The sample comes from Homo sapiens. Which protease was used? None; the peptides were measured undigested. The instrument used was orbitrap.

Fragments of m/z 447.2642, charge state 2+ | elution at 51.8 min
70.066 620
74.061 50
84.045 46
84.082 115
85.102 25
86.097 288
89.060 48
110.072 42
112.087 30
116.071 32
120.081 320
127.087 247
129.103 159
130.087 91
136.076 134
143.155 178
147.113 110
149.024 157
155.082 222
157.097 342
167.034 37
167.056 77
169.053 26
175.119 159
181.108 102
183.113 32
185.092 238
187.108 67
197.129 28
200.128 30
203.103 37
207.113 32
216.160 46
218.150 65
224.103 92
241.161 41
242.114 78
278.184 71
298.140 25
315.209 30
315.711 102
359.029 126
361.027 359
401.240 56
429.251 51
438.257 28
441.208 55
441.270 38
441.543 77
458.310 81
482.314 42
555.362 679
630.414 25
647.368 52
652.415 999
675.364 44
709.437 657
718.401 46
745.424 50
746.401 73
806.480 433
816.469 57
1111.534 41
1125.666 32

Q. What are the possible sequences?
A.
1) SPGPPGILR, 98%

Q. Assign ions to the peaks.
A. 175.119 -> y1; 458.310 -> y4; 555.362 -> y5; 278.184 -> y5(2+); 652.415 -> y6; 709.437 -> y7; 185.092 -> b2; 242.114 -> b3; 224.103 -> b3-H2O; 157.097 -> a2; 438.257 -> p-H2O(2+); 127.087 -> int(PG-CO); 155.082 -> int(PG); 70.066 -> P immonium; 86.097 -> L/I immonium; 112.087 -> R-NH3 immonium

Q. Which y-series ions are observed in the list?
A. y1, y4, y5, y6 and y7.

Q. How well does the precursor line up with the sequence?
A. The error is +0.9 ppm relative to the theoretical m/z of 447.2638.

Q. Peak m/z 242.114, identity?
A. m/z 242.114 = b3; the first 3 residues (SPG), charge 1+.

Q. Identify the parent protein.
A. Echinoderm microtubule-associated protein-like 3 (EML3, Q32P44), residues 133 to 141.